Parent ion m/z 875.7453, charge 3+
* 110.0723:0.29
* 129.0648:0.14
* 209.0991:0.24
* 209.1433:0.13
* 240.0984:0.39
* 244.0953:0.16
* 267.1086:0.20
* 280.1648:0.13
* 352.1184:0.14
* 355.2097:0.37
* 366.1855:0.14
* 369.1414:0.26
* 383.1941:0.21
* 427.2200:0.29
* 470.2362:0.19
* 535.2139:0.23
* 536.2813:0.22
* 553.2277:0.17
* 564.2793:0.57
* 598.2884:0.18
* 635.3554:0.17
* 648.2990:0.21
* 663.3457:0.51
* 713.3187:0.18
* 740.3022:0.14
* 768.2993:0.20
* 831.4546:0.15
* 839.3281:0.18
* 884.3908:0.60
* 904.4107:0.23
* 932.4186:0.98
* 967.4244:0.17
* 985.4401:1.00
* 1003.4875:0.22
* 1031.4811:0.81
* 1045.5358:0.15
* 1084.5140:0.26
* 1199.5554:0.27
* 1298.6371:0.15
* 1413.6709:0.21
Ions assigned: 355.2097 y3 +HAK; 470.2362 y4 +D; 598.2884 y5 +Q; 713.3187 y6 +D; 884.3908 y8 +GN; 985.4401 y9 +T; 1084.5140 y10 +V; 240.0984 b2 +[Gln->pyro-Glu]-QQ; 369.1414 b3 +E; 553.2277 b5 +PS; 932.4186 b8 +LEH; 1031.4811 b9 +V; 1199.5554 b11 +PA; 1298.6371 b12 +V; 1413.6709 b13 +D; 967.4244 y9-H2O; 352.1184 b3-NH3; 535.2139 b5-H2O; 648.2990 b6-H2O; 1003.4875 a9; 244.0953 internal-DQ; 267.1086 internal-EH; 383.1941 internal-PAVD; 427.2200 internal-EPSL; 564.2793 internal-PSLEH; 663.3457 internal-PSLEHV; 110.0723 immonium H
Candidate: [Gln->pyro-Glu]-QQEPSLEHVPAVDQVTGNDQDHAK (0.99)
PTMs: cyclisation to pyroglutamate on the N-terminus
Molecular formula: C110H169N33O42
Intensity explained: 81%
Backbone bonds with an ion: 15 of 23
Precursor neutral mass: 2624.214 Da
Residues the ladder does not order: Q1-Q2, P4-S5, L6-H8, P10-A11, G17-N18, H22-K24

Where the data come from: Source organism: Oryctolagus cuniculus. Recorded for this sample: strain: paternal line R; material: seminal plasma; extract: 1D SDS-PAGE gel slices, in-gel trypsin digest. Protease: trypsin. The spectra were recorded on TripleTOF 5600.